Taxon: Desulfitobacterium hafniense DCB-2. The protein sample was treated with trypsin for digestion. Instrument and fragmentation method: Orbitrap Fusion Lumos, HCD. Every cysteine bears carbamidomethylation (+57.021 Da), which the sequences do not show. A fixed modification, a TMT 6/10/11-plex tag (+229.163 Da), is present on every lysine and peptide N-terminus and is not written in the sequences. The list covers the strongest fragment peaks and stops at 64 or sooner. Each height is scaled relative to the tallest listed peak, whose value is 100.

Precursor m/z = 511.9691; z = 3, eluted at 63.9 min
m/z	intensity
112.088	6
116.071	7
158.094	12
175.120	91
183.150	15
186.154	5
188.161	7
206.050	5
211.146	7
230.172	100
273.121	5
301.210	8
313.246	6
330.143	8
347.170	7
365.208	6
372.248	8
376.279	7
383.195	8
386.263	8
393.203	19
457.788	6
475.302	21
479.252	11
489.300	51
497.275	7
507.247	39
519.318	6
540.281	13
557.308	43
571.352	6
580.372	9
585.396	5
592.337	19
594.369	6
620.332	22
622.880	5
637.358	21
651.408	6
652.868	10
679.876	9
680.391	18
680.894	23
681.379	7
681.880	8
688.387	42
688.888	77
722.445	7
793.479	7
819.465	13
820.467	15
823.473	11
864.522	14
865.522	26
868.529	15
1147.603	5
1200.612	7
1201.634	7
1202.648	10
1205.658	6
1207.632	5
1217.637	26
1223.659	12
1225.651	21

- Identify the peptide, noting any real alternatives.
  M(+31.99)NIKPLGDR
Certainty: strong, 90%

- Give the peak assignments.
  112.088 → immonium R-NH3
158.094 → y1-NH3
175.120 → y1
230.172 → intact tag
273.121 → y2-NH3
330.143 → y3-NH3
347.170 → y3
365.208 → a1
383.195 → internal PLGD
393.203 → b1
457.788 → y6²⁺
479.252 → a2
489.300 → b4²⁺
507.247 → b2
540.281 → y5-NH3
557.308 → y5
571.352 → y8²⁺
585.396 → internal NIK
592.337 → a3
594.369 → b6²⁺
620.332 → b3
622.880 → b7²⁺
680.391 → b8²⁺
680.894 → b8²⁺ isotope

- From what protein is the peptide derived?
  Co-chaperonin GroES (groES, B8FNT6), residues 1 to 9.

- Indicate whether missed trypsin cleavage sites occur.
  No.

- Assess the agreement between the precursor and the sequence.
  Against the calculated m/z of 511.9656, the error is +6.8 ppm.